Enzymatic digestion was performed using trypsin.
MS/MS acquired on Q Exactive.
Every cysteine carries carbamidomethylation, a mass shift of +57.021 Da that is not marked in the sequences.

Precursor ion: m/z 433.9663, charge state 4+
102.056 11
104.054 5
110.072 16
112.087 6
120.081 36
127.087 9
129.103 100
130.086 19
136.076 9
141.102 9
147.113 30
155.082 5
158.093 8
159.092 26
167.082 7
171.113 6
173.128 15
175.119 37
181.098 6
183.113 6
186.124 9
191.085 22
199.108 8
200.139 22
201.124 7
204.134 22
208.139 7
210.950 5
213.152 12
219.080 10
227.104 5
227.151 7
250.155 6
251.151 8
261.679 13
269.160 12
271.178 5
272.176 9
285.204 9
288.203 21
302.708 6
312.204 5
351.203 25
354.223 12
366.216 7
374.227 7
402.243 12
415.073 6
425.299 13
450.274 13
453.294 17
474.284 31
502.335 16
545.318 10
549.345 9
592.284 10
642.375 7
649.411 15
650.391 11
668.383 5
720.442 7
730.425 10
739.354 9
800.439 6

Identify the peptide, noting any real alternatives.
#1 KAS(ph)PEPDKGTPAWIR, probability 95%

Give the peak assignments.
175.119 y1
288.203 y2
474.284 y3
545.318 y4
642.375 y5
800.439 y7
200.139 b2
158.093 y1-NH3
271.178 y2-NH3
183.113 b2-NH3
269.160 b3-H3PO4
366.216 b4-H3PO4
102.056 immonium E
112.087 immonium R-NH3
159.092 immonium W

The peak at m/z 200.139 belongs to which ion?
m/z 200.139: b2, the first 2 residues (KA), charge 1+.

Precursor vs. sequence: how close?
Theoretical m/z 433.9659; mass error +0.9 ppm.